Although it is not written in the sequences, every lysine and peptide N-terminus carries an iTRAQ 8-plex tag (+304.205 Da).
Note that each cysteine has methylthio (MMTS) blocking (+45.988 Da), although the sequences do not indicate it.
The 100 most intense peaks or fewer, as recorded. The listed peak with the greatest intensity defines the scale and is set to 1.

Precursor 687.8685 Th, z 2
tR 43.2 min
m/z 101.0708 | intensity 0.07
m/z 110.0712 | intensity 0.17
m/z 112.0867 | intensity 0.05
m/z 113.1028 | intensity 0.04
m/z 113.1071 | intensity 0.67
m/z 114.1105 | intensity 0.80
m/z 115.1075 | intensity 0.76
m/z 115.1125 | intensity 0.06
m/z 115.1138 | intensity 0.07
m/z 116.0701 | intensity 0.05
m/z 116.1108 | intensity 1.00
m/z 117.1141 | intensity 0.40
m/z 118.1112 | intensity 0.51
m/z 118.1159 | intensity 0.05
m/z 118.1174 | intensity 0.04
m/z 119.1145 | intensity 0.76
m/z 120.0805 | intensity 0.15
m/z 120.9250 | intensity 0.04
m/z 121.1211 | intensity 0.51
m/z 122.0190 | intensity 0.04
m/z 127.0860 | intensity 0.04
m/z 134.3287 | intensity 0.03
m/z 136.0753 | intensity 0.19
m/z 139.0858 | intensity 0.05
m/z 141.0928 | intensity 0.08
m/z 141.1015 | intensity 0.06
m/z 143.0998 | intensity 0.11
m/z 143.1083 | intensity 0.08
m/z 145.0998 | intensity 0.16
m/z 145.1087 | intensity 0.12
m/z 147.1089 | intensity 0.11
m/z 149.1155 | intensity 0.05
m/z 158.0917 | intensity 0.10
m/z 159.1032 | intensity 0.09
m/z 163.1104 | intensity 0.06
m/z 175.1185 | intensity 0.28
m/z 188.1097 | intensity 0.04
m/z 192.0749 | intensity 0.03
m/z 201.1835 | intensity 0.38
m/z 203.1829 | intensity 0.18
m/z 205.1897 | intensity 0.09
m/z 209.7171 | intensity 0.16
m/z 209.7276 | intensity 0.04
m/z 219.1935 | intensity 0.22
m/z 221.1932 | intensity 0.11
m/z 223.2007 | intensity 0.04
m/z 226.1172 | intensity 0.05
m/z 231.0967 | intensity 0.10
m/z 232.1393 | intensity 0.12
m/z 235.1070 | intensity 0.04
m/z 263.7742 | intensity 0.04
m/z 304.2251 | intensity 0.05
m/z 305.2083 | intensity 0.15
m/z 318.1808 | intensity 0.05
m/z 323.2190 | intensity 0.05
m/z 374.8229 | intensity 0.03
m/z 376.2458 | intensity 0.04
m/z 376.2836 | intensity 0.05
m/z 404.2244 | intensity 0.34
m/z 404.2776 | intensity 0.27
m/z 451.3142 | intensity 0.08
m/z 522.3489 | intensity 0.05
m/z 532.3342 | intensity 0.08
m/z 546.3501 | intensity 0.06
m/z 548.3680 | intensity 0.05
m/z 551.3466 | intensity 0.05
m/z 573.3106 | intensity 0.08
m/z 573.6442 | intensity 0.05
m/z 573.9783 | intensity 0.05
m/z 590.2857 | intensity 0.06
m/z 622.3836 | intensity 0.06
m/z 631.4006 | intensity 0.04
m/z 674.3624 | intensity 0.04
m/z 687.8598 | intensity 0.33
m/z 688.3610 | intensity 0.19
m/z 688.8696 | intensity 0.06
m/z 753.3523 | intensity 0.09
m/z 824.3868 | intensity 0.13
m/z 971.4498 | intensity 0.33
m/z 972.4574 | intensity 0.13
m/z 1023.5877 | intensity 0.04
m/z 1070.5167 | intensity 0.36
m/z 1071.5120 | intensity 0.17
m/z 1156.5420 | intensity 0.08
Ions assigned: 101.0708 (Imm-Q) | 112.0867 (Imm-R-NH3) | 113.1028 (reporter) | 113.1071 (reporter) | 114.1105 (reporter) | 115.1075 (reporter) | 115.1125 (reporter) | 115.1138 (reporter) | 116.1108 (reporter) | 117.1141 (reporter) | 118.1112 (reporter) | 118.1159 (reporter) | 118.1174 (reporter) | 119.1145 (reporter) | 121.1211 (reporter) | 136.0753 (Imm-Y) | 158.0917 (y1-NH3) | 175.1185 (y1) | 376.2836 (a1) | 404.2244 (y3) | 404.2776 (b1) | 551.3466 (b2) | 590.2857 (y5) | 622.3836 (b3) | 753.3523 (y6) | 824.3868 (y7) | 971.4498 (y8) | 972.4574 (y8 isotope)
Peptide: VFAYADTQR 99%
PTMs: only the fixed ones; Monoisotopic mass: 1373.7246 Da; Precursor mass error: -1.6 ppm; Explained intensity: 60%; Precursor neutral mass: 1373.722 Da; Stretches of unproven order: A5-D6, T7-Q8

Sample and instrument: The sample was obtained from Triticum aestivum. Flag leaf protein extracted in SDS buffer, chloroform/methanol precipitated, trypsin digested, reduced/alkylated (TCEP/MMTS), iTRAQ 8-plex labelled and pooled; high-pH C18 fractionation into 12 fractions; nanoLC C18 on Q Exactive HF, data-dependent MS/MS. Recorded for this sample: strain: near-isogenic line pair qDSI.4B.1-8; material: flag leaf; time: 7 days after anthesis; fraction: 8. Proteolytic enzyme: trypsin. The instrument in this experiment was Q Exactive HF.